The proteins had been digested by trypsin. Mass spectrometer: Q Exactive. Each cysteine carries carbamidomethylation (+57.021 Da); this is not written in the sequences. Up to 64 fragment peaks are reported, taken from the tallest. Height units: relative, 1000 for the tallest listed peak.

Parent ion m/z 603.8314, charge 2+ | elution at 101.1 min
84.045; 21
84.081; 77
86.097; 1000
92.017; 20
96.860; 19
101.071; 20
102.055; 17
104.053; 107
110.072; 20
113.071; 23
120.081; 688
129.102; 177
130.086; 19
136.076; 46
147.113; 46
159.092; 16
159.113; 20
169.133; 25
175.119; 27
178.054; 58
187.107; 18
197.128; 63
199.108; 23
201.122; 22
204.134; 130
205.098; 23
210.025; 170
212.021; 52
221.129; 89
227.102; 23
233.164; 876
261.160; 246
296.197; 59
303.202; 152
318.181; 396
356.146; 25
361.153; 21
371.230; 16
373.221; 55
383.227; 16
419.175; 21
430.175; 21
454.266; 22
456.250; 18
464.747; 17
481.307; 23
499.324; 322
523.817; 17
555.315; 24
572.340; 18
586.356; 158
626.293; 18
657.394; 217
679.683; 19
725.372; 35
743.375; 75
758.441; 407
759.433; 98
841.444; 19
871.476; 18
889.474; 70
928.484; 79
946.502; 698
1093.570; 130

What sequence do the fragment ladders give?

Neutral mass 1205.648 Da (precursor m/z 603.8314, 2+).

y-ion series, C-terminus onward, starting at 19.018 (water plus a proton):
y1 147.113: +128.095 = K
y2 204.134: +57.021 = G
y3 303.202: +99.068 = V
y5 499.324: +196.122 = possibly P + V
y6 586.356: +87.032 = S
y7 657.394: +71.038 = A
y8 758.441: +101.047 = T
y9 889.474: +131.033 = M
y10 946.502: +57.028 = G
y11 1093.570: +147.068 = F
Between the last y ion and the whole peptide (MH+): 113.09 = L/I

Start at 1.007 (a proton) and follow the b series from the N-terminus:
b2 261.160: +260.153 = possibly F + L/I
b3 318.181: +57.021 = G

These steps get as far as LFGMTAS(196.122 Da)VGK, leaving the gaps open. Each L may be isoleucine.

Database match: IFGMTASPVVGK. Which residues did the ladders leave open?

- PV: calculated 196.121, observed 196.122
Whole peptide: calculated 1205.648 Da, measured 1205.648.

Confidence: confident, 99%
Peak labels: Imm-K-17 at 84.08; Imm-L/I at 86.10; Imm-M at 104.05; Imm-F at 120.08; y1-18 at 129.10; y1-17 at 130.09; y1 at 147.11; PV-28 internal at 169.13; y2-17 at 187.11; PV internal at 197.13; y2 at 204.13; FG internal at 205.10; a2 at 233.16; b2 at 261.16; PVV internal at 296.20; y3 at 303.20; b3 at 318.18; GMTA internal at 361.15; SPVV internal at 383.23; y10-18^2+ at 464.75; y5 at 499.32; y6 at 586.36; y7 at 657.39; y8 at 758.44; y9-18 at 871.48; y9 at 889.47; y10-18 at 928.48; y10 at 946.50; y11 at 1093.57